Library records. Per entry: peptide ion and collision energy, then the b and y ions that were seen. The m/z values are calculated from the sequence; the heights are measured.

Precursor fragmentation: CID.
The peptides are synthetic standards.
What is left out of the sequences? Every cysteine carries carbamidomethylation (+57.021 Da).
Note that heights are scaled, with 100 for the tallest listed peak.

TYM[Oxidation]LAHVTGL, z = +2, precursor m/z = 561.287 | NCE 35
189.123(23) [y2]
265.118(25) [b2]
290.171(17) [y3]
299.171(1) [y6++]
355.713(1) [y7++]
367.171(1) [b6++]
389.239(6) [y4]
412.154(15) [b3]
416.705(4) [b7++]
429.231(20) [y8++]
467.229(28) [b8++]
495.739(52) [b9++]
510.763(13) [y9++]
525.238(10) [b4]
526.298(33) [y5]
596.275(13) [b5]
597.336(30) [y6]
710.420(48) [y7]
733.334(13) [b6]
832.402(38) [b7]
857.455(100) [y8]
933.450(77) [b8]
990.471(20) [b9]
1020.518(1) [y9]

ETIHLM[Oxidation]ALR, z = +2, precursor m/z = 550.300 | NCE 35
175.119(23) [y1]
231.098(5) [b2]
241.124(5) [b4++]
288.203(27) [y2]
344.182(3) [b3]
359.240(24) [y3]
378.713(100) [y6++]
406.702(8) [b7++]
435.255(52) [y7++]
463.244(45) [b8++]
481.241(47) [b4]
485.779(13) [y8++]
506.276(67) [y4]
594.325(24) [b5]
619.360(78) [y5]
741.360(13) [b6]
756.419(52) [y6]
812.397(16) [b7]
869.503(15) [y7]
925.481(35) [b8]
970.550(11) [y8]

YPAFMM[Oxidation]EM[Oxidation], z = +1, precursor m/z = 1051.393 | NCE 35
295.096(4) [y2]
332.160(6) [b3]
442.131(20) [y3]
479.229(29) [b4]
573.172(76) [y4]
610.269(23) [b5]
720.240(88) [y5]
757.305(21) [b6]
791.277(35) [y6]
886.347(100) [b7]
888.330(84) [y7]

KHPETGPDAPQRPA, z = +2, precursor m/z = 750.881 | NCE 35
266.161(8) [b2]
343.209(1) [y3]
363.214(1) [b3]
426.222(1) [y8++]
467.225(1) [b9++]
471.267(1) [y4]
492.257(2) [b4]
568.320(9) [y5]
569.778(3) [y11++]
593.304(7) [b5]
618.304(27) [y12++]
639.357(62) [y6]
650.326(4) [b6]
657.831(14) [b12++]
686.834(100) [y13++]
706.357(5) [b13++]
754.384(1) [y7]
851.437(7) [y8]
862.405(35) [b8]
908.458(5) [y9]
933.442(4) [b9]
1009.506(11) [y10]
1030.495(1) [b10]
1138.549(8) [y11]
1158.554(1) [b11]
1235.601(97) [y12]
1314.655(1) [b12]
1372.660(1) [y13]

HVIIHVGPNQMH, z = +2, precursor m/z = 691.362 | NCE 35
237.135(23) [b2]
287.117(5) [y2]
342.150(1) [y6++]
350.219(18) [b3]
378.729(1) [b7++]
415.176(2) [y3]
427.256(1) [b8++]
460.214(3) [y8++]
463.303(27) [b4]
484.277(1) [b9++]
516.756(4) [y9++]
529.219(3) [y4]
548.307(18) [b10++]
573.298(11) [y10++]
600.362(38) [b5]
613.827(34) [b11++]
622.832(40) [y11++]
626.271(23) [y5]
683.293(77) [y6]
699.430(37) [b6]
756.452(20) [b7]
782.361(42) [y7]
853.504(2) [b8]
919.420(66) [y8]
967.547(6) [b9]
1032.504(45) [y9]
1095.606(13) [b10]
1145.588(100) [y10]
1226.646(46) [b11]
1244.657(6) [y11]

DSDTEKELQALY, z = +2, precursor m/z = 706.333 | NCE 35
203.066(1) [b2]
295.165(7) [y2]
318.093(1) [b3]
366.202(4) [y3]
419.141(1) [b4]
459.706(1) [b8++]
494.261(5) [y4]
497.266(1) [y8++]
523.735(3) [b9++]
548.183(5) [b5]
559.254(84) [b10++]
605.304(1) [y10++]
607.345(13) [y5]
615.796(100) [b11++]
648.820(1) [y11++]
676.278(4) [b6]
736.388(1) [y6]
805.321(2) [b7]
864.483(3) [y7]
918.405(9) [b8]
993.525(1) [y8]
1046.464(12) [b9]
1094.573(1) [y9]
1117.501(21) [b10]
1209.600(1) [y10]
1230.585(4) [b11]